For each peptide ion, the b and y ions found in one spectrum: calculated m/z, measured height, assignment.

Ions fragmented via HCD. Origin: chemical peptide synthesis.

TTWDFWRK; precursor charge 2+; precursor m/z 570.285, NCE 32
[147.1128] 6 <y1>
[203.1026] 33 <b2>
[303.2139] 7 <y2>
[318.6844] 2 <y4++>
[376.1979] 2 <y5++>
[469.2376] 49 <y6++>
[489.2932] 16 <y3>
[504.2089] 4 <b4>
[519.7614] 30 <y7++>
[636.3616] 54 <y4>
[751.3886] 83 <y5>
[937.4679] 100 <y6>
[993.4577] 2 <b7>
[1038.5156] 6 <y7>

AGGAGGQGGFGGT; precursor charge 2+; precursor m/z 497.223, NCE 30
[120.0655] 87 <y1>
[129.0659] 30 <b2>
[177.0870] 28 <y2>
[186.0873] 100 <b3>
[234.1084] 5 <y3>
[257.1244] 38 <b4>
[314.1459] 25 <b5>
[371.1674] 14 <b6>
[381.1768] 10 <y4>
[438.1983] 4 <y5>
[495.2198] 11 <y6>
[499.2259] 13 <b7>
[556.2474] 5 <b8>
[613.2689] 20 <b9>
[680.2998] 4 <y8>
[737.3213] 5 <y9>
[760.3373] 9 <b10>
[817.3588] 6 <b11>
[874.3802] 6 <b12>

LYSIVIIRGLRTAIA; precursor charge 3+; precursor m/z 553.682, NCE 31
[277.1547] 7 <b2>
[364.1867] 2 <b3>
[542.3535] 3 <y10++>
[591.8877] 10 <y11++>
[648.4297] 8 <y12++>
[691.9457] 100 <y13++>
[773.4774] 24 <y14++>

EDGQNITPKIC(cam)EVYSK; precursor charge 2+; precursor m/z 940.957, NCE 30
[147.1128] 12 <y1>
[234.1448] 45 <y2>
[397.2082] 43 <y3>
[430.1569] 9 <b4>
[496.2766] 18 <y4>
[544.1998] 18 <b5>
[625.3192] 4 <y5>
[657.2839] 14 <b6>
[726.3818] 14 <y12++>
[758.3315] 14 <b7>
[785.3498] 23 <y6>
[790.4111] 5 <y13++>
[818.9218] 48 <y14++>
[867.9038] 4 <b15++>
[876.4352] 11 <y15++>
[898.4339] 12 <y7>
[1026.5288] 5 <y8>
[1096.5634] 7 <b10>
[1123.5817] 100 <y9>
[1224.6293] 75 <y10>
[1256.5940] 4 <b11>
[1337.7134] 14 <y11>
[1385.6366] 4 <b12>
[1451.7562] 12 <y12>
[1484.7050] 9 <b13>
[1647.7683] 4 <b14>

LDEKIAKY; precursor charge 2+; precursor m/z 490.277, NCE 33
[182.0812] 100 <y1>
[229.1183] 48 <b2>
[310.1761] 36 <y2>
[358.1609] 9 <b3>
[376.2211] 19 <y6++>
[381.2133] 25 <y3>
[433.7346] 22 <y7++>
[486.2558] 42 <b4>
[494.2973] 18 <y4>
[599.3399] 22 <b5>
[622.3923] 16 <y5>
[670.3770] 30 <b6>
[751.4349] 20 <y6>
[798.4720] 7 <b7>
[866.4618] 48 <y7>

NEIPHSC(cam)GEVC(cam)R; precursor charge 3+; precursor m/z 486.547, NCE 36
[175.1190] 12 <y1>
[244.0928] 16 <b2>
[335.1496] 9 <y2>
[357.1768] 3 <b3>
[434.2180] 22 <y3>
[502.7055] 51 <y8++>
[551.2319] 43 <y9++>
[563.2606] 6 <y4>
[607.7739] 1 <y10++>
[620.2820] 22 <y5>
[780.3127] 27 <y6>
[867.3447] 100 <y7>
[1004.4037] 15 <y8>
[1101.4564] 3 <y9>

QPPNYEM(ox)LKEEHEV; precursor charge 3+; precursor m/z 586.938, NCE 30
[118.0863] 5 <y1>
[226.1186] 3 <b2>
[247.1288] 3 <y2>
[384.1878] 6 <y3>
[513.2303] 7 <y4>
[515.7473] 7 <y8++>
[580.2686] 23 <y9++>
[642.2729] 14 <y5>
[661.8003] 23 <y10++>
[718.8218] 28 <y11++>
[767.3481] 100 <y12++>
[770.3679] 9 <y6>
[883.4520] 5 <y7>
[1030.4874] 3 <y8>
[1159.5299] 3 <y9>

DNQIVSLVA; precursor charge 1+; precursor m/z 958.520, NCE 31
[230.0771] 10 <b2>
[358.1357] 100 <b3>
[471.2198] 62 <b4>
[570.2882] 16 <b5>
[657.3203] 12 <b6>
[770.4043] 6 <b7>

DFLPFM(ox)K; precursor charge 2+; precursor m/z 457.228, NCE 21
[147.1128] 1 <y1>
[263.1026] 70 <b2>
[269.6383] 2 <y4++>
[294.1482] 3 <y2>
[326.1804] 8 <y5++>
[376.1867] 13 <b3>
[441.2166] 3 <y3>
[538.2694] 100 <y4>
[651.3535] 39 <y5>

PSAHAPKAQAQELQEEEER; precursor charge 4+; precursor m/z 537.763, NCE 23
[175.1190] 4 <y1>
[304.1616] 8 <y2>
[346.1483] 3 <y5++>
[363.1930] 6 <b11+++>
[393.1881] 2 <b4>
[406.2072] 33 <b12+++>
[410.1776] 8 <y6++>
[433.2041] 15 <y3>
[443.9019] 14 <b13+++>
[444.7379] 2 <b9++>
[464.2252] 7 <b5>
[466.7196] 3 <y7++>
[480.2565] 3 <b10++>
[486.5880] 12 <b14+++>
[529.6022] 6 <b15+++>
[529.9252] 5 <y13+++>
[544.2858] 12 <b11++>
[562.2467] 29 <y4>
[608.8071] 100 <b12++>
[665.3491] 68 <b13++>
[691.2893] 63 <y5>
[729.3784] 22 <b14++>
[793.8997] 8 <b15++>
[794.3841] 7 <y13++>
[819.3479] 29 <y6>
[932.4319] 2 <y7>

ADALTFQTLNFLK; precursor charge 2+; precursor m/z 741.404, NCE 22
[147.1128] 22 <y1>
[187.0713] 6 <b2>
[258.1085] 50 <b3>
[260.1969] 21 <y2>
[371.1925] 26 <b4>
[407.2653] 19 <y3>
[472.2402] 28 <b5>
[505.7871] 1 <y8++>
[521.3082] 27 <y4>
[556.3110] 5 <y9++>
[612.8530] 14 <y10++>
[619.3086] 12 <b6>
[634.3923] 15 <y5>
[648.3715] 11 <y11++>
[735.4399] 37 <y6>
[747.3672] 10 <b7>
[848.4149] 7 <b8>
[863.4985] 41 <y7>
[961.4989] 6 <b9>
[1010.5670] 73 <y8>
[1075.5419] 5 <b10>
[1111.6146] 100 <y9>
[1222.6102] 11 <b11>
[1224.6987] 13 <y10>
[1295.7358] 3 <y11>
[1335.6943] 9 <b12>